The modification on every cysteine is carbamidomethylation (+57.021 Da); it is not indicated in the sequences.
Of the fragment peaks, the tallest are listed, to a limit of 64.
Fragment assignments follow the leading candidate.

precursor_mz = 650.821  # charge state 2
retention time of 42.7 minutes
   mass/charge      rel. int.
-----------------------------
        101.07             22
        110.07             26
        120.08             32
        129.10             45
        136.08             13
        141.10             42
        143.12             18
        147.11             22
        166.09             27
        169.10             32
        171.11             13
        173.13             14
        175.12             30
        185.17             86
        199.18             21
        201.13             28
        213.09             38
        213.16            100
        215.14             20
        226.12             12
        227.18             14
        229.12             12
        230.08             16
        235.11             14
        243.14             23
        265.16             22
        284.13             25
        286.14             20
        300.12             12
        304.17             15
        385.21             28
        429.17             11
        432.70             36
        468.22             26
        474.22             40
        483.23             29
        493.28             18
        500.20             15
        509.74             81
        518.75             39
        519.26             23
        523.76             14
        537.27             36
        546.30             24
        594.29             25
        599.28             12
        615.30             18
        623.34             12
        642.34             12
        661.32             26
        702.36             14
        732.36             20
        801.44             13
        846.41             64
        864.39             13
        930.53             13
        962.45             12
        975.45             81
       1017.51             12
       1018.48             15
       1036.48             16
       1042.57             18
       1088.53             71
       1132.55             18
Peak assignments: y1 +F 166.09, y2 +V 265.16, y7 702.36, y8 +V 801.44, y10 +SE 1017.51, y11 +D 1132.55, y12++ +P 615.30, b2 +AP 169.10, b3 +D 284.13, b5 +SE 500.20, b6 +V 599.28, b9 +AGH 864.39, b9++ 432.70, b10++ +A 468.22, b11 +T 1036.48, b11++ 518.75, b11-H2O 1018.48, b11-H2O++ 509.74, a2 141.10, internal-PDS 300.12, internal-PDSE 429.17, imm H 110.07, imm F 120.08
Interpretation: APDSEVAGHATVF, 0.99
Modified residues: none
Chemical formula: C57H85N15O20
Calculated monoisotopic mass: 1299.6095 Da
Explained intensity: 32%
Bond coverage: 9 of 12
Taxon: Carnobacterium maltaromaticum
Specificity: one end was not made by the enzyme

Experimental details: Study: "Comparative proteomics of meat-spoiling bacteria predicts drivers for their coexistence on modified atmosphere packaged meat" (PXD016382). Recorded for this sample: material: bacterial cells; medium: meat simulation medium; time: exponential growth phase. Cleavage enzyme: trypsin. MS2 spectra: HCD, acquired on Q Exactive HF-X.